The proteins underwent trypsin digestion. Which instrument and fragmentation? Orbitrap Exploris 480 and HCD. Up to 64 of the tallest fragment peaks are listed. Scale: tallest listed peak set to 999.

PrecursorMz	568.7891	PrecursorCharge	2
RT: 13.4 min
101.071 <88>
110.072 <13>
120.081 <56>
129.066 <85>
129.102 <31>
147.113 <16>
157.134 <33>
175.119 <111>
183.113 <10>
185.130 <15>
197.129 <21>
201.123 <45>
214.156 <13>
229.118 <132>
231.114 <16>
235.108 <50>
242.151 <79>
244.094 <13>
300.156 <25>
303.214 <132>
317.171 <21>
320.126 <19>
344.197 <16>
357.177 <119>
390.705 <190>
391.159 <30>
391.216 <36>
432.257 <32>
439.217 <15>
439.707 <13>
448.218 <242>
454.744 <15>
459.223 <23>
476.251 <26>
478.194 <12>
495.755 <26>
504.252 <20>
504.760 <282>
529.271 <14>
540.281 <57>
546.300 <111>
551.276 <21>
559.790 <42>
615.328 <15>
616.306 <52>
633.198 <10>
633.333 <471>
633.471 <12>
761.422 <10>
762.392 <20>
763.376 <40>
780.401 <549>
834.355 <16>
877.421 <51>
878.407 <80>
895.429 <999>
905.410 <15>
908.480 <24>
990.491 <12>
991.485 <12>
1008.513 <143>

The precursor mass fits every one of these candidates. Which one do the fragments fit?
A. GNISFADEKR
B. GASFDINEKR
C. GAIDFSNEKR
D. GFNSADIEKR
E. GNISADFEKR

GAIDFSNEKR, choice C. Matching the b and y ions to the spectrum gives 5 for A, 10 for B, 16 for C, 5 for D and 5 for E.

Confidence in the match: confident, 99%
Assigned peaks: y1 at 175.119, y2 at 303.214, y3 at 432.257, y4 at 546.300, y5 at 633.333, y5^2+ at 317.171, y6 at 780.401, y6^2+ at 390.705, y7 at 895.429, y7^2+ at 448.218, y8 at 1008.513, y8^2+ at 504.760, y9^2+ at 540.281, b2 at 129.066, b3 at 242.151, b4 at 357.177, y4-17 at 529.271, y5-18 at 615.328, y5-17 at 616.306, y6-18 at 762.392, y6-17 at 763.376, y7-18 at 877.421, y7-17 at 878.407, y7-18^2+ at 439.217, y7-17^2+ at 439.707, y8-17 at 991.485, y8-18^2+ at 495.755, a2 at 101.071, a3 at 214.156, prec-18^2+ at 559.790, int AI-28 at 157.134, int AI at 185.130, int ID-28 at 201.123, int ID at 229.118, int FS at 235.108, int NE at 244.094, int AID at 300.156, int SNEK at 459.223, int FSNE at 478.194, immonium F at 120.081